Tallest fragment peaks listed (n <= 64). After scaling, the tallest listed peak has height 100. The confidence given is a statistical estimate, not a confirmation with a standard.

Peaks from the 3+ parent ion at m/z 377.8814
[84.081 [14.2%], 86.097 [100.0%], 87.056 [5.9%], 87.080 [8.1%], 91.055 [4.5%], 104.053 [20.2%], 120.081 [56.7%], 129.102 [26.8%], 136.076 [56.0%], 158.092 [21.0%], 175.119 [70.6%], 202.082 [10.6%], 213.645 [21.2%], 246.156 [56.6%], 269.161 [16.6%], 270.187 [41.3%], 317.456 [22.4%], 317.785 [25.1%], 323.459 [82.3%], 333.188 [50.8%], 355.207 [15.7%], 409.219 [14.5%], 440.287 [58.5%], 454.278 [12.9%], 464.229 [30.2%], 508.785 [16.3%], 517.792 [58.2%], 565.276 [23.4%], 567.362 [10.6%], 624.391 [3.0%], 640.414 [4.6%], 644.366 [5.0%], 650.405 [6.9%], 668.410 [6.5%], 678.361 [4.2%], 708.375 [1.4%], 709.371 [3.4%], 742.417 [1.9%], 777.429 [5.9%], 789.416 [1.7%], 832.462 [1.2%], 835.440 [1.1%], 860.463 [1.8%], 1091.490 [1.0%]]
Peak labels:
mz,ion
175.12,y1
246.16,y2
333.19,y3
464.23,y4
565.28,y5
678.36,y6
777.43,y7
517.79,y9++
355.21,b3
454.28,b4
567.36,b5
668.41,b6
158.09,y1-NH3
508.79,y9-H2O++
650.41,b6-H2O
640.41,a6
86.10,Imm-L/I
104.05,Imm-M
Proposed peptide: PTRVLTMSAR (prob. 0.99)
Mods: none
Chemical formula: C47H86N16O14S
Calculated monoisotopic mass: 1130.6230 Da
Error: -0.6 ppm
Protein's organism: Mus musculus

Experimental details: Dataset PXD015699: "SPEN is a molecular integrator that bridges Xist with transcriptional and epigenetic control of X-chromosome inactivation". Biological source: Mus musculus. The sample: material: nuclear extract; extract: GFP-trap immunoprecipitate. For digestion, trypsin was used. Instrument and fragmentation method: Q Exactive HF-X, HCD.